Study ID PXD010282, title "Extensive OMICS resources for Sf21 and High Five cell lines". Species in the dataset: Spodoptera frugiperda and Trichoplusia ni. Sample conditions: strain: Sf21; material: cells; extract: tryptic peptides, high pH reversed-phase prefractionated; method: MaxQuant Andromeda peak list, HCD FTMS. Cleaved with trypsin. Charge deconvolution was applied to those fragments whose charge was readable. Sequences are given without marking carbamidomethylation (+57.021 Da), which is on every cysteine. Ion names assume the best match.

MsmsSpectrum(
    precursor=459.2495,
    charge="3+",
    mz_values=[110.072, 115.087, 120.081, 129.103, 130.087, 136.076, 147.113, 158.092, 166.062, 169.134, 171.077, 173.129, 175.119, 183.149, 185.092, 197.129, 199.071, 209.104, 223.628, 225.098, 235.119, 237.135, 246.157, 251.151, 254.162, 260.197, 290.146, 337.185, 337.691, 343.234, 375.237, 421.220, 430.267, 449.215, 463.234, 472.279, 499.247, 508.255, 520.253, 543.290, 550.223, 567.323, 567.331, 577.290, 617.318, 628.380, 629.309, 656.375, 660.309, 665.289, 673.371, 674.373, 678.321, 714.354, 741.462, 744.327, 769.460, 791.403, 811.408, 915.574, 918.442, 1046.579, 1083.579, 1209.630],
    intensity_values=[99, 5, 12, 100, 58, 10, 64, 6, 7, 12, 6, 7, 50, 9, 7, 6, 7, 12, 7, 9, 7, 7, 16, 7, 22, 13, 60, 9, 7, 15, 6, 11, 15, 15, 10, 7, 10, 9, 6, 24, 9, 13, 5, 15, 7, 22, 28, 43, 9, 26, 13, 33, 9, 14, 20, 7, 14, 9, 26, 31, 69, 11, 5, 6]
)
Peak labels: 129.103: y1-18; 110.072: H immonium; 147.113: y1; 130.087: y1-17; 343.234: y3; 430.267: y4; 449.215: b4-18; 567.323: y5; 421.220: int HSPV; 1046.579: y10; 508.255: b10-18^2; 678.321: b7-18; 791.403: b8-18; 199.071: b2-18; 520.253: b5-18
Leading candidate: ESIHAGTIHSPVK - high
Modifications: none | Elemental formula: C60H98N18O19 | Intensity explained: 36% | Cleavages seen: 5 of 12 | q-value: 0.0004 | Order taken from the database: E1-I3, H4-I8, P11-V12